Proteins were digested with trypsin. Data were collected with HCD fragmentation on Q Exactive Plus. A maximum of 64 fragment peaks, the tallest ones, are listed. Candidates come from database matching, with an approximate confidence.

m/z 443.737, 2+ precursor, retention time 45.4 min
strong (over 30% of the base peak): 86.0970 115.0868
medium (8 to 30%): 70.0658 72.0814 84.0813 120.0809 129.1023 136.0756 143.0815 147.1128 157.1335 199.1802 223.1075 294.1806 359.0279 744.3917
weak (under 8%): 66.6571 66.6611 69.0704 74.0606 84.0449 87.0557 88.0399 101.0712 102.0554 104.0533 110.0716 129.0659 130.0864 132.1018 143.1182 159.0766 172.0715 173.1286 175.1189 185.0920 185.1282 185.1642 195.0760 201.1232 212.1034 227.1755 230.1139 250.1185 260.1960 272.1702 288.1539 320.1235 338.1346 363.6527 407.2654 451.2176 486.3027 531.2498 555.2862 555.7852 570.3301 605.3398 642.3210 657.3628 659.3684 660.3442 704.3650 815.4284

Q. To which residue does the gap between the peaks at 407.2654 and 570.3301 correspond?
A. With a residue mass of 163.0633, tyrosine (Y) matches the gap of 163.0647.

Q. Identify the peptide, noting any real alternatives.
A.
1. AASSYLFK: 0.99

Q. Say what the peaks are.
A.
y1: 147.1128
y2: 294.1806
y3: 407.2654
y4: 570.3301
y5: 657.3628
y6: 744.3917
y7: 815.4284
b2: 143.0815
b3: 230.1139
y1-H2O: 129.1023
y1-NH3: 130.0864
b3-H2O: 212.1034
a2: 115.0868
int AS: 159.0766
int SSY-H2O: 320.1235
int SSY: 338.1346
int SSYL: 451.2176
immonium K-NH3: 84.0813
immonium L/I: 86.0970
immonium F: 120.0809
immonium Y: 136.0756

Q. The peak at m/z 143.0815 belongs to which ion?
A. You are looking at b2 at m/z 143.0815, which corresponds to the first 2 residues (AA), charge 1+.

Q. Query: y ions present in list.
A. y1, y2, y3, y4, y5, y6 and y7.

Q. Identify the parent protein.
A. Protein disulfide isomerase (GL50803_0029487, E2RTR8, Giardia intestinalis), residues 157 to 164.